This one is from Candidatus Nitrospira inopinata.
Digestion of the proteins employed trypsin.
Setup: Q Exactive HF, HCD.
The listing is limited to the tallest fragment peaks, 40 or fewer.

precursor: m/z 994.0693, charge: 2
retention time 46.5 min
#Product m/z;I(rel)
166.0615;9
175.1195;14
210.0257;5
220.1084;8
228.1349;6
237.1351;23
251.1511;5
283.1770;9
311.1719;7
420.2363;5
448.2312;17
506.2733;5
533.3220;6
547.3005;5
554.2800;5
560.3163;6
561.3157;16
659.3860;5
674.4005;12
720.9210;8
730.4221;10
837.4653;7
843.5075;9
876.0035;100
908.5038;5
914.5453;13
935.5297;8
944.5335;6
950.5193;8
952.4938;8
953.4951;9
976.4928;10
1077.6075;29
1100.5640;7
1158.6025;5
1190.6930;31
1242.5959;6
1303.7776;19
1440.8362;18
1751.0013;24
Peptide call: VHPGGVHLLYALAVSQGLR
P(correct): 0.99
Modifications: none
Elemental formula: C91H147N27O23
Monoisotopic mass: 1986.1163 Da
Error: +3.9 ppm
Organism: Candidatus Nitrospira
Precursor neutral mass: 1986.124 Da
Annotation: {"175.1195": "y1", "560.3163": "y5", "659.3860": "y6", "730.4221": "y7", "843.5075": "y8", "914.5453": "y9", "1077.6075": "y10", "1190.6930": "y11", "1303.7776": "y12", "1440.8362": "y13", "720.9210": "y13^2", "1751.0013": "y17", "876.0035": "y17^2", "944.5335": "y18^2", "237.1351": "b2", "448.2312": "b5", "547.3005": "b6", "935.5297": "y18-18^2", "420.2363": "a5", "251.1511": "int. HL", "311.1719": "int. PGGV", "561.3157": "int. PGGVHL"}